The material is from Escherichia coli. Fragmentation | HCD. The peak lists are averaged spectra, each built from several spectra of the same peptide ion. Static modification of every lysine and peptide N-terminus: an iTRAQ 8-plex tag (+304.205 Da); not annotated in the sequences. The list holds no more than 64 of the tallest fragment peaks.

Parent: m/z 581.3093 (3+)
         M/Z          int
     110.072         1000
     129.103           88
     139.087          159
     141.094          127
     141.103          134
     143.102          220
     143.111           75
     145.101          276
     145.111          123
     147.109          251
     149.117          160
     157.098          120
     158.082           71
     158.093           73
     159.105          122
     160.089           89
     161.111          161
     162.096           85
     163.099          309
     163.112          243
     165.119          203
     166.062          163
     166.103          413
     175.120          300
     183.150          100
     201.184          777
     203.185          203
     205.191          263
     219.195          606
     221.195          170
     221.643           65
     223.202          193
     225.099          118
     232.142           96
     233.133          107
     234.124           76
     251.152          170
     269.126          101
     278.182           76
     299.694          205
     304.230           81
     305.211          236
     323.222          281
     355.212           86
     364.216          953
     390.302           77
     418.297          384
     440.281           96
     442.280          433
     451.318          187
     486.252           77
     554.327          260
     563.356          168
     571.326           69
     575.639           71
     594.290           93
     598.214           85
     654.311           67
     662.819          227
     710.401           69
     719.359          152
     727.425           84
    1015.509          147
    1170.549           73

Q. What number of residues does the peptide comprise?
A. Number of residues: 12.

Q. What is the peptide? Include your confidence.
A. {"IHSEEDERPIGR": "confident, 99%"}

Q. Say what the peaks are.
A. imm H = 110.072, y1-17 = 158.093, y1 = 175.120, y4^2+ = 221.643, y2 = 232.142, b2^2+ = 278.182, y5^2+ = 299.694, cleaved tag = 305.211, y6-18^2+ = 355.212, y6^2+ = 364.216, a1 = 390.302, b1 = 418.297, y4 = 442.280, y8^2+ = 486.252, prec-17^3+ = 575.639, y10^2+ = 594.290, y11-17^2+ = 654.311, y11^2+ = 662.819, y6-17 = 710.401, y6 = 727.425, b6 = 1015.509, y10-17 = 1170.549

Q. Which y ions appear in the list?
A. y1, y2, y4, y5, y6, y8, y10 and y11.

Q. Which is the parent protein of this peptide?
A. DNA-directed RNA polymerase subunit alpha (rpoA, P0A7Z4), residues 159 to 170.

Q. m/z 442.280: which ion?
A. m/z 442.280 is assigned as y4, that is, the last 4 residues (PIGR), charge 1+.